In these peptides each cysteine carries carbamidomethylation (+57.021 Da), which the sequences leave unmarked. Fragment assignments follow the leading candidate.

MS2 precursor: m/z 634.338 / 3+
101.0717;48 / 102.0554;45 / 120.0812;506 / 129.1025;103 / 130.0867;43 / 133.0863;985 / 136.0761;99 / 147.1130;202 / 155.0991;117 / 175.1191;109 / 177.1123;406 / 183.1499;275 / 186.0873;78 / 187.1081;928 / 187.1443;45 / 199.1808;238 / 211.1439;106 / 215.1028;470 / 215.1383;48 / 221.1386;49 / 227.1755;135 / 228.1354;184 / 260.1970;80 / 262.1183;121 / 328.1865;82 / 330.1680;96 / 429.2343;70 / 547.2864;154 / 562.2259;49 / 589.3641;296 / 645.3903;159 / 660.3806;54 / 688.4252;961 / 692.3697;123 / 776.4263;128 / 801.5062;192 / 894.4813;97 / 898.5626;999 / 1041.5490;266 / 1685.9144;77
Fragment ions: 147.1130 is y(1)+ +K, 260.1970 is y(2)+ +L, 187.1443 is y(3)++ +L, 688.4252 is y(6)+ +VSE, 801.5062 is y(7)+ +I, 898.5626 is y(8)+ +P, 215.1028 is b(2)+ +DV, 328.1865 is b(3)+ +L, 129.1025 is y(1)-H2O+, 130.0867 is y(1)-NH3+, 187.1081 is a(2)+, 183.1499 is int. PI-CO, 186.0873 is int. NA, 199.1808 is int. LL-CO, 211.1439 is int. PI, 227.1755 is int. LL, 228.1354 is int. LN, 262.1183 is int. NF, 330.1680 is int. SEL, 429.2343 is int. IVSE, 102.0554 is imm(E), 120.0812 is imm(F)
Peptide call: DVLNFNANDPIVSELLK
Confidence: secure, 99%
Mods: none | Elemental formula: C85H137N21O28 | Share of listed intensity explained: 65% | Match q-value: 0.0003 | Protein match: Ubiquitin carboxyl-terminal hydrolase (Tb04.30O21.180, Q583H3) | Location: 133-149 | Measured neutral mass: 1899.992 Da

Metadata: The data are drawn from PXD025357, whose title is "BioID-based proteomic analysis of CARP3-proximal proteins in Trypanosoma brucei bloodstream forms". The sample originates from Trypanosoma brucei. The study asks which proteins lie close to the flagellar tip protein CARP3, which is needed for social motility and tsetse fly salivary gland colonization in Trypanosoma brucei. Conditions of this sample: material: cells; time: bloodstream form. The proteins were cleaved with trypsin. Instrument of acquisition: Q Exactive. Fragment m/z values are singly charged equivalents where a charge could be assigned, and as recorded otherwise.